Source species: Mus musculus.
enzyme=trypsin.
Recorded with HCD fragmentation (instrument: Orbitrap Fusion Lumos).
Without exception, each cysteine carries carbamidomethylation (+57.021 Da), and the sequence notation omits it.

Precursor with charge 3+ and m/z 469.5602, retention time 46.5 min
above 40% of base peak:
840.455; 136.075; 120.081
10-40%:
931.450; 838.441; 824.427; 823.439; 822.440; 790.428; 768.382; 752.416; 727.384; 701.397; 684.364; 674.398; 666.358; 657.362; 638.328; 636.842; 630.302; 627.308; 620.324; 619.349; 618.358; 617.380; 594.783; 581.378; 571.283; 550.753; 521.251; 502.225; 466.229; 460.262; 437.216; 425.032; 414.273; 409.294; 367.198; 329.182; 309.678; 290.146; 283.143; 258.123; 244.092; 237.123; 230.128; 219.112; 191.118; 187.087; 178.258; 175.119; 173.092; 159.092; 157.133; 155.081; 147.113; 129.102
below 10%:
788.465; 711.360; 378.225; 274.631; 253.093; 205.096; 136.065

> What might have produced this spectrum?
FAAWYGHCPGLK (confident, 99%)

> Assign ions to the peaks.
120.081,immonium F
136.075,immonium Y
129.102,y1-H2O
191.118,a2
768.382,y7
931.450,y8
159.092,immonium W
290.146,b3
466.229,y8(2+)
414.273,y4
147.113,y1
630.302,y11(2+)
219.112,b2
594.783,y10(2+)
550.753,y9-NH3(2+)
711.360,y6

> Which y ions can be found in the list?
y1, y4, y6, y7, y8, y10 and y11.

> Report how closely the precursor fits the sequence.
The error is -1.0 ppm relative to the theoretical m/z of 469.5607.

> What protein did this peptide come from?
Pyruvate dehydrogenase E1 component subunit beta, mitochondrial (Pdhb, Q9D051), residues 162 to 173.

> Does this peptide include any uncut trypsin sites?
Missed cleavages: none.